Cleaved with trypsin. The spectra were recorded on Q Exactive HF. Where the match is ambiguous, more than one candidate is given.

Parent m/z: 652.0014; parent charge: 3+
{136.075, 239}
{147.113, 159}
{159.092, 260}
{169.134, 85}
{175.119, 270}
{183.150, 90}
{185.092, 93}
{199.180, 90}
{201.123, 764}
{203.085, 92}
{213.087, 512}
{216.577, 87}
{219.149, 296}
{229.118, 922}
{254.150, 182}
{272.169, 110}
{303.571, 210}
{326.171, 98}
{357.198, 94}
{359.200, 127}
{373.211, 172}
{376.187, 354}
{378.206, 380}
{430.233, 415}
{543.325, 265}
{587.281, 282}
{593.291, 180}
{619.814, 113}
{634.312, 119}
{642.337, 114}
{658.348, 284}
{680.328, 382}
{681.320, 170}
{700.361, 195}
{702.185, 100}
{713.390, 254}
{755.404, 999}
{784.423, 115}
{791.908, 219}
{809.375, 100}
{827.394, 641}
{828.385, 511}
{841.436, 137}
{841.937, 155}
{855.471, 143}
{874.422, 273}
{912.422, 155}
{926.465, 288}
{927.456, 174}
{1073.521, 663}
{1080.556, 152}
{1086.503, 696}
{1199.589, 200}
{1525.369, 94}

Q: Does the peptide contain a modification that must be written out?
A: No modification to report.

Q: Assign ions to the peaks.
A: 175.119: y1+, 359.200: y3+, 430.233: y4+, 543.325: y5+, 272.169: y5++, 658.348: y6+, 755.404: y7+, 378.206: y7++, 1080.556: y10+, 784.423: y15++, 841.937: y16++, 587.281: b5+, 700.361: b6+, 874.422: b8+, 1086.503: b10+, 1199.589: b11+, 326.171: PDI internal

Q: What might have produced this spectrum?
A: {"RDDSIISSPDIPDIAPSR": 0.99}
Probably mixed in: VEFVFSYGPEK [z=2] - 147.113: y1+, 229.118: b2+, 373.211: y3+, 376.187: b3+, 593.291: y5+, 680.328: y6+, 827.394: y7+, 926.465: y8+